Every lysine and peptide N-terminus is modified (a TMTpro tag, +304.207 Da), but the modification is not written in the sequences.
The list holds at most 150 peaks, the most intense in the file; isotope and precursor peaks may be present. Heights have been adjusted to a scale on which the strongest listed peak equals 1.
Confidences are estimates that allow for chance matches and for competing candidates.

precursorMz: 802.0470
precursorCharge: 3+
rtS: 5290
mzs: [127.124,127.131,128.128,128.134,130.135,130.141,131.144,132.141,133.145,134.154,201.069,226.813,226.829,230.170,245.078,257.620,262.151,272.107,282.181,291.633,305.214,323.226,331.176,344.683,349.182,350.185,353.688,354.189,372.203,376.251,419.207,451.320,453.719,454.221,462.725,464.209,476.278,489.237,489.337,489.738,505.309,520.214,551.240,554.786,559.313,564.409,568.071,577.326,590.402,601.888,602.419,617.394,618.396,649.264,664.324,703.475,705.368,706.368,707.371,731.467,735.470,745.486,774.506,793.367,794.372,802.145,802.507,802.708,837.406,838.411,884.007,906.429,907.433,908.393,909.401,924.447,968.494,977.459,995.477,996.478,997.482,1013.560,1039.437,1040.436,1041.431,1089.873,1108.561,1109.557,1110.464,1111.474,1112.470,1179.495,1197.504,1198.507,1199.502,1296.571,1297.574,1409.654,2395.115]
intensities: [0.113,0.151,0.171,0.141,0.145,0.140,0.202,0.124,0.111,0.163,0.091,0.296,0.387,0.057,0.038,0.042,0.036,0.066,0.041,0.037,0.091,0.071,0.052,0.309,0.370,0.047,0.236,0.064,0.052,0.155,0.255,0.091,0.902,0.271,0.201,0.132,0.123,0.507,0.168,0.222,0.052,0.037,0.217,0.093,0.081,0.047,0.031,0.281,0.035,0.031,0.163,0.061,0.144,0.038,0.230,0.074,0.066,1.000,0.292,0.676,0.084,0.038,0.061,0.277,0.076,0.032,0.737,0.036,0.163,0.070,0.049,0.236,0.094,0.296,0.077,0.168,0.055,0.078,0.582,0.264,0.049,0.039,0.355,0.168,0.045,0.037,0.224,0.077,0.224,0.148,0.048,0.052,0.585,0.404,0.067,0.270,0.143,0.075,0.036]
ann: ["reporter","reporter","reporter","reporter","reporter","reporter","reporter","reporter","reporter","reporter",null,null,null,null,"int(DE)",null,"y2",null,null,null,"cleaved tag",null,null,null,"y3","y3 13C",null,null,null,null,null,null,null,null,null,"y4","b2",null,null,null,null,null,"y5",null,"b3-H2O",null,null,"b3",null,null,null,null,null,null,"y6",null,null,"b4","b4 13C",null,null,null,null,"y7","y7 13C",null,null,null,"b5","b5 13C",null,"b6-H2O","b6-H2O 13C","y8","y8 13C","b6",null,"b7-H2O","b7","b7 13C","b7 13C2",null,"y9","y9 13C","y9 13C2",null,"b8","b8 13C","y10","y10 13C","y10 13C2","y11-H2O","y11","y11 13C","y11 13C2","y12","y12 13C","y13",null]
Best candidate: GNTEMSALVSAMDEISDSSR
Match probability: 0.99
PTMs: only the fixed ones
Elemental formula: C90[13C]7H163N25[15N]2O39S2
Calculated monoisotopic mass: 2403.1218 Da
Precursor mass error: -1.1 ppm
Matched intensity: 57%
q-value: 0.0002
Species: Bdellovibrio bacteriovorus
Observed mass: 2403.119 Da
Order not fixed by the main ion series: G1-N2, S19-R20

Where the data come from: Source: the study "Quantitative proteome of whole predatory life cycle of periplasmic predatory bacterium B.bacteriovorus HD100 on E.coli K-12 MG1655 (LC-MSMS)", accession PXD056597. This sample is of Bdellovibrio bacteriovorus HD100 origin. Sample conditions: strain: HD100 and K-12 MG1655; material: cell pellet; genotype: wild type; medium: Ca/HEPES buffer. Cleavage enzyme: trypsin. Recorded on Orbitrap Fusion Lumos.